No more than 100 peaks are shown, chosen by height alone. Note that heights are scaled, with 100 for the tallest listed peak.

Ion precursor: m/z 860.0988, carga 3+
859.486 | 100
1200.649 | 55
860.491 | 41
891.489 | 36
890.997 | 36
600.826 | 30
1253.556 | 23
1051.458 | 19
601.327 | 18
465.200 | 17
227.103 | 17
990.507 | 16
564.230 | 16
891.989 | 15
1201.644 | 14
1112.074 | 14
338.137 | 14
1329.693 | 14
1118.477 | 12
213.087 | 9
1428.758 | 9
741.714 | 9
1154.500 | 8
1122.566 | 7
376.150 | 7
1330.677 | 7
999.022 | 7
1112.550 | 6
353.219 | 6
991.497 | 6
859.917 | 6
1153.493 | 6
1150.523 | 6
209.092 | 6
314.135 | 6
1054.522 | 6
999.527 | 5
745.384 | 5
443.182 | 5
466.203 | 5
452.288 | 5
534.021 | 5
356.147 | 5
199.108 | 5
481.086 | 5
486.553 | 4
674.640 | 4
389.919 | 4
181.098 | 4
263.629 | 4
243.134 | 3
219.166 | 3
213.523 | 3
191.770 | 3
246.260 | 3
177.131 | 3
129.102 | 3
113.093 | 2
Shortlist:
#1 EPEPESEPGVVVEPLSEDEKGVVK, 90%
Modifications: none; Molecular formula: C112H180N26O43; Error: +1.9 ppm; Share of listed intensity explained: 47%; Species: Homo sapiens; Measured neutral mass: 2577.275 Da
Fragment matches: [(129.102, "y_1-H2O"), (199.108, "a_2"), (209.092, "b_2-H2O"), (227.103, "b_2"), (314.135, "int PES"), (338.137, "b_3-H2O"), (353.219, "int PGVV"), (356.147, "b_3"), (452.288, "int PGVVV"), (564.230, "b_5-H2O"), (600.826, "y_11++"), (601.327, "y_11++ M+1"), (741.714, "y_21+++"), (890.997, "y_17++"), (990.507, "y_9"), (999.022, "y_19++"), (999.527, "y_19++ M+1"), (1051.458, "b_10"), (1112.074, "y_21++"), (1150.523, "b_11"), (1200.649, "y_11"), (1201.644, "y_11 M+1"), (1329.693, "y_12"), (1428.758, "y_13")]

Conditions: The sample comes from Homo sapiens. These are HCD spectra.